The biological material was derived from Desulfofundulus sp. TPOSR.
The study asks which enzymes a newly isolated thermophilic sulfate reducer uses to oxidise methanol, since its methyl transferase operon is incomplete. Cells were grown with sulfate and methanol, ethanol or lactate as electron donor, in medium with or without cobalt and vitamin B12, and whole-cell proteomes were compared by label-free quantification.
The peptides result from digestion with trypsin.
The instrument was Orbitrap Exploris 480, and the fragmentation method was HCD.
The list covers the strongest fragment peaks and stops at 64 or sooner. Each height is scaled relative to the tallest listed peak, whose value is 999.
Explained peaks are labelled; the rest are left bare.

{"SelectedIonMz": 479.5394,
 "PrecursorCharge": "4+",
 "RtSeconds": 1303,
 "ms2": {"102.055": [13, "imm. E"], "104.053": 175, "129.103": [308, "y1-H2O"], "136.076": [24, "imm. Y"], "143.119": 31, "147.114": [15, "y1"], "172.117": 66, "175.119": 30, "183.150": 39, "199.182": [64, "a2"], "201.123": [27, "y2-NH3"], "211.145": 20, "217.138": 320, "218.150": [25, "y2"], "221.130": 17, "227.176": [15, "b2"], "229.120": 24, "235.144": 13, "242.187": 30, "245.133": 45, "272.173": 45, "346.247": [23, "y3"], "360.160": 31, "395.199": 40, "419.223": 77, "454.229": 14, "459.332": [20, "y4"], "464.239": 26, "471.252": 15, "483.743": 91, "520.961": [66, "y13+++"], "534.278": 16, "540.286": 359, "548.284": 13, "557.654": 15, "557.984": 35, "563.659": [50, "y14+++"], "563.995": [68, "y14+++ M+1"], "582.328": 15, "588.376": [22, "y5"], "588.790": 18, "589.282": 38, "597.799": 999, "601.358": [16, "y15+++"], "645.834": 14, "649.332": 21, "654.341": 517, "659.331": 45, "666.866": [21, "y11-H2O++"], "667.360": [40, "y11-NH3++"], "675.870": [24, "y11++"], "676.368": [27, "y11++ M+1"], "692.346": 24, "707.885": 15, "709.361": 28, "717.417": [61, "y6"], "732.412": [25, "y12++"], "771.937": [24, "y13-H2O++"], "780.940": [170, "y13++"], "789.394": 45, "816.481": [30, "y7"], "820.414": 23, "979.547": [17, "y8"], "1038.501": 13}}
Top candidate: ILKPIQDKYVEELKAK
Posterior probability: 0.99
Close rivals: none close
Formula: C89H151N21O25
Monoisotopic mass: 1914.1190 Da
Bonds covered: 13 of 15
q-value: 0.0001
Source protein: TRAP-type C4-dicarboxylate transport system, substrate-binding protein (SAMN02745219_00230, A0A1M6APT6)
Location: 316-331